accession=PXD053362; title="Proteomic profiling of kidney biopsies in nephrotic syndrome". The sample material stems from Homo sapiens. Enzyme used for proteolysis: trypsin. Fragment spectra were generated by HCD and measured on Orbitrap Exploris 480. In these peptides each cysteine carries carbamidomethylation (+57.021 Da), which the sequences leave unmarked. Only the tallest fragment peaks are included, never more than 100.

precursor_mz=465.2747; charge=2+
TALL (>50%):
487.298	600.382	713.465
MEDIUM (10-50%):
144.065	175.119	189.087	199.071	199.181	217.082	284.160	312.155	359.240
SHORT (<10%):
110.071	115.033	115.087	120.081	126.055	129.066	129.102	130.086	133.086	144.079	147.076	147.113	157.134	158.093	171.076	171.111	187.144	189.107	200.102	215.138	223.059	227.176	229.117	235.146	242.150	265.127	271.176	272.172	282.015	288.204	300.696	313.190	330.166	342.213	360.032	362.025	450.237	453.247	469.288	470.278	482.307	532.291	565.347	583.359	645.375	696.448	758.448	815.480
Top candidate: DTLLQALR (prob. 99%)
Mods: none
Formula: C40H72N12O13
Theoretical neutral mass: 928.5342 Da
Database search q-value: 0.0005
Organism: Homo sapiens
Observed mass: 928.535 Da
Marked peaks: y1-NH3 at 158.093 | y1 at 175.119 | int(TL-CO) at 187.144 | a2 at 189.087 | b2-H2O at 199.071 | int(LL-CO) at 199.181 | int(QA) at 200.102 | int(TL) at 215.138 | b2 at 217.082 | int(LL) at 227.176 | int(LQ) at 242.150 | y2-NH3 at 271.176 | y2 at 288.204 | y5(2+) at 300.696 | b3-H2O at 312.155 | b3 at 330.166 | y3-NH3 at 342.213 | y3 at 359.240 | y4-H2O at 469.288 | y4 at 487.298 | y5-NH3 at 583.359 | y5 at 600.382 | y6 at 713.465